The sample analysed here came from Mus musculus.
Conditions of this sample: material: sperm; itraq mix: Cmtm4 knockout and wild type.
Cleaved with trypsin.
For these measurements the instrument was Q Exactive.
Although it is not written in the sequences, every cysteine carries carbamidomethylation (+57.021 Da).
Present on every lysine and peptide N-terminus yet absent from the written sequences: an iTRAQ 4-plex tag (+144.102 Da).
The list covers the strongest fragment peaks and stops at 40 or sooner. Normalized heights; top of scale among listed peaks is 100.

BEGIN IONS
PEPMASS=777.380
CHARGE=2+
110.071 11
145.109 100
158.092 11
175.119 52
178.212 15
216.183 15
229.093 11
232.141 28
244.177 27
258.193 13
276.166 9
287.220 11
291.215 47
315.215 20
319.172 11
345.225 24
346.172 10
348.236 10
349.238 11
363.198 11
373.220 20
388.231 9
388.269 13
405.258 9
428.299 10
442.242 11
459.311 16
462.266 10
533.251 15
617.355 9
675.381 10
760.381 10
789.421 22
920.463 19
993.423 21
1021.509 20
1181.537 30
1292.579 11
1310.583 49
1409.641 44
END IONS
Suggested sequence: VECTMNNVVSTR
How sure: confident
Mods: only the fixed ones; Molecular formula: C59[13C]3H108N19[15N]O22S2; Cleavages seen: 11 of 11; Taxon: Mus musculus; Cleavage: one end was not made by the enzyme
Peak identities:
- tag ion, 145.109
- y1-NH3, 158.092
- y1, 175.119
- a1, 216.183
- int NN, 229.093
- b1, 244.177
- y2, 276.166
- a2, 345.225
- y3-NH3, 346.172
- y3, 363.198
- b2, 373.220
- y4, 462.266
- b3, 533.251
- y6, 675.381
- y7, 789.421
- y8, 920.463
- b7, 993.423
- y9, 1021.509
- y10, 1181.537
- y11-H2O, 1292.579
- y11, 1310.583